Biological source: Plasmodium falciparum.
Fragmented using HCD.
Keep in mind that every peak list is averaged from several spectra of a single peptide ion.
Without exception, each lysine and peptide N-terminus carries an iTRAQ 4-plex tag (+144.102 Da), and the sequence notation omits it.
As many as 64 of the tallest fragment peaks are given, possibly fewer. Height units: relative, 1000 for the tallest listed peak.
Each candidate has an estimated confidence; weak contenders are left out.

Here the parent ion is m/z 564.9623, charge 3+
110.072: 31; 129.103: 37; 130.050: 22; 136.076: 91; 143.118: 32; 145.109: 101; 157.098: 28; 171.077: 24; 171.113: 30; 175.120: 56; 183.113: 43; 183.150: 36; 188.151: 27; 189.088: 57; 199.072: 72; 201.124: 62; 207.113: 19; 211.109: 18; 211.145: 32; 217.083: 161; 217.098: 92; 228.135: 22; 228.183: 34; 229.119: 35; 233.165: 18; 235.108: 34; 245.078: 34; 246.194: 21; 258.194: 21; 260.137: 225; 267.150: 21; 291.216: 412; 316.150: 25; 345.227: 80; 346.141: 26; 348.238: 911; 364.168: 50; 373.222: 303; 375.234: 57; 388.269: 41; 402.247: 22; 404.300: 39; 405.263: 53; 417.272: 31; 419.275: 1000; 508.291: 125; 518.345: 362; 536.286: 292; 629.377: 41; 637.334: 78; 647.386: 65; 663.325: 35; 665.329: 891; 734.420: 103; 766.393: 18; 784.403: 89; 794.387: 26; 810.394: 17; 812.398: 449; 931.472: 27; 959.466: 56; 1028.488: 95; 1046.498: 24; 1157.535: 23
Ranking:
  DIYEFFSEVAGK: 99%
Formula: C74[13C]6H117N15[15N]2O23
Calculated monoisotopic mass: 1691.8650 Da
Order not shown by the fragments: none
Annotated peaks: 419.28: y3 | 348.24: y2 | 665.33: b4 | 812.40: b5 | 291.22: y1 | 518.35: y4 | 373.22: b2 | 536.29: b3 | 260.14: b1 | 217.08: int. SE | 508.29: a3 | 734.42: y6 | 145.11: whole tag | 1028.49: b7-18 | 217.10: int. FS-18 | 136.08: immonium Y | 784.40: a5 | 345.23: a2 | 637.33: a4 | 199.07: int. SE-18 | 647.39: y5 | 201.12: int. EV-28 | 189.09: int. SE-28 | 959.47: b6 | 629.38: y5-18 | 229.12: int. EV | 235.11: int. FS | 143.12: int. VA-28 | 171.11: int. VA | 931.47: a6 | 794.39: b5-18 | 316.15: int. SEV | 1046.50: b7 | 1157.54: b8-18 | 402.25: y3-17 | 228.14: int. VAG | 207.11: int. FS-28 | 211.11: int. EV-18